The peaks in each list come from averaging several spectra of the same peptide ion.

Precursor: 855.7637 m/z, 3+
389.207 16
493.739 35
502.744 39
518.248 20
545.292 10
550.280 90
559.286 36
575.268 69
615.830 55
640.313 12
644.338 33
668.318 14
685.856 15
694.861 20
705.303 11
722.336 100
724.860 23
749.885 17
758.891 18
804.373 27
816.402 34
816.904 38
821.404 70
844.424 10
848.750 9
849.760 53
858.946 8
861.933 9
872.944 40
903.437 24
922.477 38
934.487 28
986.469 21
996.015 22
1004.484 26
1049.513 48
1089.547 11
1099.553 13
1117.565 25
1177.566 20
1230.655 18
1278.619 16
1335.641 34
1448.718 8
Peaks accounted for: 389.21 is y3+ +VDR, 518.25 is y4+ +E, 575.27 is y5+ +G, 722.34 is y6+ +F, 821.40 is y7+ +V, 934.49 is y8+ +I, 1049.51 is y9+ +D, 1177.57 is y10+ +Q, 1278.62 is y11+ +T, 1335.64 is y12+ +G, 668.32 is y12++, 1448.72 is y13+ +I, 724.86 is y13++, 705.30 is b6+, 804.37 is b7+ +V, 903.44 is b8+ +V, 1004.48 is b9+ +T, 502.74 is b9++, 1117.57 is b10+ +I, 559.29 is b10++, 1230.66 is b11+ +I, 615.83 is b11++, 644.34 is b12++ +G, 694.86 is b13++ +T, 758.89 is b14++ +Q, 816.40 is b15++ +D, 872.94 is b16++ +I, 922.48 is b17++ +V, 996.02 is b18++ +F, 986.47 is b9-H2O+, 493.74 is b9-H2O++, 1099.55 is b10-H2O+, 550.28 is b10-H2O++, 685.86 is b13-H2O++, 749.89 is b14-H2O++, 1089.55 is a10+, 849.76 is p-H2O+++, 816.90 is b15++ isotope
Potential peptides:
1. HHM(ox)PADVVTIIGTQDIVFGEVDR (prob. 99%)
Modifications: oxidation on M3
Chemical formula: C112H177N31O36S
Intensity explained: 95%

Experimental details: In terms of species, the sample is from Zea mays. Fragmentation technique: CID.